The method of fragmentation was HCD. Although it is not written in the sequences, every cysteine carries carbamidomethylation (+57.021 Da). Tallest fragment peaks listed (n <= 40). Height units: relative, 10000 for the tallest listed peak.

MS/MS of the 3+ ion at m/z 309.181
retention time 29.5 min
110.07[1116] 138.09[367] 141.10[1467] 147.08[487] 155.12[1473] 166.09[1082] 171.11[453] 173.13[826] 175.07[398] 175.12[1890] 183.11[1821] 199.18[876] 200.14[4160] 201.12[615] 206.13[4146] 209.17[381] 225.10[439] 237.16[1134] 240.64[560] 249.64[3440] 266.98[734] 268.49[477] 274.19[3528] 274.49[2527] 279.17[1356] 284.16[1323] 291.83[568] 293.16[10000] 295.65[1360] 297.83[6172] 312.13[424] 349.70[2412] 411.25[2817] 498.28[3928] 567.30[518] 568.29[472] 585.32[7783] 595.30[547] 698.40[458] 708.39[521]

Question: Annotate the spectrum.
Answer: {"H immonium": 110.07, "int(SS-CO)": 147.08, "int(LS-CO)": 173.13, "int(SS)": 175.07, "y1": 175.12, "int(LS-H2O)": 183.11, "a2": 200.14, "int(LS)": 201.12, "y3(2+)": 206.13, "int(SH)": 225.10, "y4-H2O(2+)": 240.64, "y4(2+)": 249.64, "y2": 274.19, "y5-H2O(2+)": 284.16, "y5(2+)": 293.16, "int(SSH)": 312.13, "y6(2+)": 349.70, "y3": 411.25, "y4": 498.28, "y5-H2O": 567.30, "y5-NH3": 568.29, "y5": 585.32, "y6": 698.40}

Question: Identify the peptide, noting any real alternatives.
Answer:
#1 NLLSSHVR | 99%

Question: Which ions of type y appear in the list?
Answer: y1, y2, y3, y4, y5 and y6.

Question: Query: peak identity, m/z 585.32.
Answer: For m/z 585.32, the assignment is y5: the last 5 residues (SSHVR), charge 1+.